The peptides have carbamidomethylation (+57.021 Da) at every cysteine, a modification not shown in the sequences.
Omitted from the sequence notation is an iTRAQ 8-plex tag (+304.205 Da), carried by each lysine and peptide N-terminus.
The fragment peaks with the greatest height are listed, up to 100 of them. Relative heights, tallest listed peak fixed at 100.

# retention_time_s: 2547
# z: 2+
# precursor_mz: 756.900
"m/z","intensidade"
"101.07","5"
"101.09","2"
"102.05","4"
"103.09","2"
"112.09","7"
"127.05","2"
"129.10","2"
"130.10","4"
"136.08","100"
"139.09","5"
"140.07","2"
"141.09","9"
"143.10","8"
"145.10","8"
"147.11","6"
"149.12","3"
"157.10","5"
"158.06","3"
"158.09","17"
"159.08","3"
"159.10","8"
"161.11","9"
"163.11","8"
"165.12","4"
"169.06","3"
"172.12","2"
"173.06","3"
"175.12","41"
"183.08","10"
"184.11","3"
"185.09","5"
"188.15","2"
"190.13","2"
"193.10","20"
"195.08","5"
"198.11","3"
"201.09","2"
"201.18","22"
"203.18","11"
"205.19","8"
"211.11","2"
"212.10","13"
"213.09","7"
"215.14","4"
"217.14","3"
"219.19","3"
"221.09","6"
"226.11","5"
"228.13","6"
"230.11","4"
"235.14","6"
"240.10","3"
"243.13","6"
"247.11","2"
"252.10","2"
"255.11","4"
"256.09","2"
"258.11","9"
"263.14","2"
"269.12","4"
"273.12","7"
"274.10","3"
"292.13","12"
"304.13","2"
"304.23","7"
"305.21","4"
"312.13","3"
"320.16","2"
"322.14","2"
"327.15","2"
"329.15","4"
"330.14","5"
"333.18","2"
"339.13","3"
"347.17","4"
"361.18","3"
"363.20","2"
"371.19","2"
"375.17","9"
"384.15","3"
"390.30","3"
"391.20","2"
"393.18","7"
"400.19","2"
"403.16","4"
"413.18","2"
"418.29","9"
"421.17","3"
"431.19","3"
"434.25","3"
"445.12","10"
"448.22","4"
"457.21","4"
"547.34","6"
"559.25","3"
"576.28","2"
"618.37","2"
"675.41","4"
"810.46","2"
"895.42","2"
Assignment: IEAGYVQTGDR
Estimated probability: 0.99
Close rivals: none close
Mods: only the fixed ones
Intensity explained: 44%
Backbone bonds with an ion: 8 of 10
Source protein: HBS1-like protein (Hbs1l, Q6AXM7)
Location: 504-514
Ion assignments: 175.12 [y1+], 347.17 [y3+], 448.22 [y4+], 576.28 [y5+], 895.42 [y8+], 418.29 [b1+], 547.34 [b2+], 618.37 [b3+], 675.41 [b4+], 158.09 [y1-NH3+], 273.12 [y2-NH3+], 329.15 [y3-H2O+], 330.14 [y3-NH3+], 431.19 [y4-NH3+], 559.25 [y5-NH3+], 390.30 [a1+], 240.10 [int. EAG-H2O], 256.09 [int. TGD-H2O], 258.11 [int. EAG], 274.10 [int. TGD], 292.13 [int. AGY], 320.16 [int. GYV], 391.20 [int. YVQ], 421.17 [int. EAGY], 101.07 [immonium Q], 102.05 [immonium E], 112.09 [immonium R-NH3], 136.08 [immonium Y], 305.21 [whole tag]

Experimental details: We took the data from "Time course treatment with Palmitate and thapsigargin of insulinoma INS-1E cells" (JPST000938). Sample source (organism): Rattus rattus. Sample details: material: INS-1E insulinoma cells; strain: INS-1E. The proteins underwent trypsin digestion. Acquisition: HCD on LTQ Orbitrap Velos.